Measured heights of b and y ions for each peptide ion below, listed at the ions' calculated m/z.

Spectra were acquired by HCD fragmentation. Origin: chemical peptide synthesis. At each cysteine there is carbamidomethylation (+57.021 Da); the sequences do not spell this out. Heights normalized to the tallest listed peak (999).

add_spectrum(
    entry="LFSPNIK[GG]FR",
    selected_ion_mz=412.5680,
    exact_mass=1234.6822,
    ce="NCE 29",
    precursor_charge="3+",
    mzs=[975.5370, 888.5050, 791.4523, 677.4093, 564.3253, 559.2875, 488.2722, 444.7561, 396.2298, 348.1918, 339.2083, 322.1874, 261.1598, 175.1190],
    intensities=[30, 280, 579, 440, 999, 50, 120, 909, 20, 90, 100, 769, 220, 180],
    annotation=["y7", "y6", "y5", "y4", "y3", "b5", "y7++", "y6++", "y5++", "b3", "y4++", "y2", "b2", "y1"]
)

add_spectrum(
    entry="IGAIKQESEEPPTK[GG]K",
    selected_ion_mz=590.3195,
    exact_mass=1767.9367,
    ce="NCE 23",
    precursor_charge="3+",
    mzs=[1085.5474, 956.5048, 942.4891, 828.4336, 827.4622, 813.4465, 799.9229, 764.4043, 740.4301, 707.8622, 684.4039, 591.8037, 587.3511, 543.2773, 478.7560, 414.2347, 407.2269, 355.2340, 342.7056, 294.1792, 242.1499, 171.1128, 147.1128],
    intensities=[420, 120, 30, 290, 40, 80, 110, 50, 70, 70, 729, 110, 240, 430, 110, 20, 20, 50, 999, 10, 50, 60, 20],
    annotation=["b10", "b9", "y7", "y14++", "b8", "y6", "y13++", "y12++", "b7", "y11++", "y5", "b11++", "y4", "b10++", "b9++", "b8++", "y6++", "b4", "y5++", "y4++", "b3", "b2", "y1"]
)

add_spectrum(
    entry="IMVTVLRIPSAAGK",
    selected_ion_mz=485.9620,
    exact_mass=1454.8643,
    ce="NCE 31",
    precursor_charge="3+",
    mzs=[1112.6786, 1011.6309, 912.5625, 813.5015, 799.4785, 671.8974, 643.3774, 606.3771, 556.8430, 530.2933, 506.3191, 456.7849, 433.2405, 346.2085, 275.1714, 245.1318, 204.1343, 147.1128],
    intensities=[40, 30, 30, 20, 20, 410, 20, 999, 430, 90, 100, 50, 10, 20, 80, 220, 170, 70],
    annotation=["y11", "y10", "y9", "b7", "y8", "y13++", "y7", "y12++", "y11++", "y6", "y10++", "y9++", "y5", "y4", "y3", "b2", "y2", "y1"]
)

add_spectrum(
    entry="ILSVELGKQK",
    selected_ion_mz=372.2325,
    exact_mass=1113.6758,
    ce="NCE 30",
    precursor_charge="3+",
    mzs=[888.5149, 801.4828, 702.4145, 573.3719, 501.3031, 460.2878, 444.7611, 403.2664, 401.2451, 351.7109, 287.1896, 227.1754, 147.1128],
    intensities=[350, 260, 999, 539, 180, 529, 390, 40, 260, 90, 40, 150, 100],
    annotation=["y8", "y7", "y6", "y5", "y9++", "y4", "y8++", "y3", "y7++", "y6++", "y5++", "b2", "y1"]
)

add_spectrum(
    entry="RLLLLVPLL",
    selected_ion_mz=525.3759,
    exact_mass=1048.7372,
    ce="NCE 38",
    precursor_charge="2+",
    mzs=[918.6499, 805.5658, 708.5131, 609.4446, 496.3606, 441.3072, 383.2765, 342.2387, 245.1860, 132.1019],
    intensities=[70, 100, 999, 929, 210, 20, 20, 320, 220, 120],
    annotation=["b8", "b7", "b6", "b5", "b4", "y4", "b3", "y3", "y2", "y1"]
)

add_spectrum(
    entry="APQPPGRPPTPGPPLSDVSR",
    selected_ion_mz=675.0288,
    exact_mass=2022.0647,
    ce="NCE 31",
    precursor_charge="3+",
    mzs=[1319.6954, 1024.5422, 927.9947, 927.4894, 870.4680, 863.9654, 815.4390, 774.4201, 773.4152, 766.9126, 660.3513, 563.2784, 512.7747, 435.7376, 394.2085, 361.2194, 297.1557, 175.1190, 169.0972],
    intensities=[30, 30, 90, 20, 20, 999, 310, 20, 50, 50, 30, 20, 30, 60, 20, 80, 60, 40, 80],
    annotation=["y13", "y10", "y18++", "y9", "y8", "y17++", "y16++", "b16++", "y7", "y15++", "y13++", "y5", "y10++", "y8++", "b4", "y3", "b3", "y1", "b2"]
)

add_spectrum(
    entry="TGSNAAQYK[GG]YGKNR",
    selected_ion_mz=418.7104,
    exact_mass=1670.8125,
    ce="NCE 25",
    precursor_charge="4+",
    mzs=[1042.5428, 879.4796, 713.8629, 656.8415, 637.3416, 621.3229, 585.8044, 524.2622, 521.7751, 518.2463, 505.2551, 502.2256, 474.2783, 440.2434, 438.2301, 431.1885, 414.5510, 390.8720, 360.1514, 348.1858, 319.1745, 289.1619, 175.1190, 159.0764],
    intensities=[20, 60, 60, 140, 210, 290, 599, 30, 999, 40, 40, 70, 130, 290, 20, 500, 30, 20, 140, 20, 20, 30, 40, 60],
    annotation=["y7", "y6", "y11++", "y10++", "y5", "y9++", "y8++", "y13+++", "y7++", "b9++", "y12+++", "b6", "y4", "y6++", "y10+++", "b5", "y9+++", "y8+++", "b4", "y7+++", "y5++", "y2", "y1", "b2"]
)

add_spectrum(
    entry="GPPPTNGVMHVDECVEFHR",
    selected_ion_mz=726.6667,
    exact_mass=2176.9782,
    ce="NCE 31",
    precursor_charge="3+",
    mzs=[1829.8058, 1614.7152, 1458.6252, 1327.5848, 1190.5259, 1091.4575, 1012.4593, 976.4305, 963.9329, 915.4065, 864.8827, 847.3879, 807.8612, 729.8163, 687.3573, 664.2960, 588.2889, 459.2463, 312.1779, 252.1343, 175.1190, 155.0815],
    intensities=[10, 20, 80, 100, 120, 170, 999, 100, 390, 70, 30, 60, 40, 40, 30, 30, 50, 70, 30, 80, 110, 470],
    annotation=["y15", "y13", "y11", "y10", "y9", "y8", "y17++", "y7", "y16++", "y15++", "y14++", "y6", "y13++", "y11++", "y5", "y10++", "y4", "y3", "y2", "b3", "y1", "b2"]
)

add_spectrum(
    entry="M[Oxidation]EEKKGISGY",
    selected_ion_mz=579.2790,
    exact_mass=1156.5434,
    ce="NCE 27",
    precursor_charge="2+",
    mzs=[1010.5153, 976.4768, 919.4553, 881.4727, 832.4233, 752.4301, 719.3392, 662.3178, 624.3351, 505.7613, 496.2402, 488.7420, 460.2313, 441.2400, 439.2187, 416.7153, 406.1279, 326.1347, 277.0853, 239.1026, 182.0812],
    intensities=[250, 90, 180, 999, 979, 739, 100, 160, 420, 150, 110, 689, 779, 230, 90, 180, 559, 969, 759, 579, 869],
    annotation=["y9", "b9", "b8", "y8", "b7", "y7", "b6", "b5", "y6", "y9++", "y5", "b9++", "b8++", "y8++", "y4", "b7++", "b3", "y3", "b2", "y2", "y1"]
)